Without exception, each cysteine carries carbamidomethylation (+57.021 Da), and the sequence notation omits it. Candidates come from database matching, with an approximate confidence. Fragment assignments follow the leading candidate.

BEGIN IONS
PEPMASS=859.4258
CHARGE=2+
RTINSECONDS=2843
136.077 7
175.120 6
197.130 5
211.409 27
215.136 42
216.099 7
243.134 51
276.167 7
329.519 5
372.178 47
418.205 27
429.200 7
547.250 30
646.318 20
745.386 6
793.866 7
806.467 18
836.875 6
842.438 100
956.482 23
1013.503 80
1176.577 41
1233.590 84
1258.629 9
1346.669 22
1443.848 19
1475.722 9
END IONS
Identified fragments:
136.08  imm(Y)
175.12  y1
197.13  internal PV
215.14  a2
243.13  b2
372.18  b3
418.21  y4
429.20  internal EELG
547.25  y5
646.32  y6
745.39  y7
842.44  y8
956.48  y9
1013.50  y10
1176.58  y11
1233.59  y12
1346.67  y13
1475.72  y14
Top candidate: LEELGYGNPVVEGEGR
How sure: 99%
PTMs: none | Mass error: +3.0 ppm | Share of listed intensity explained: 85% | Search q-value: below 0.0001 | Taxon: Brucella abortus | Precursor neutral mass: 1716.837 Da | Order taken from the database: L1-E2, G13-G15

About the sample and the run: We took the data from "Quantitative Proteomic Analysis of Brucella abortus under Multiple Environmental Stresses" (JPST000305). Biological source: Brucella abortus. Experimental condition: strain: 104-M; material: cells. The peptides come from proteins digested with trypsin. Spectra from Q Exactive.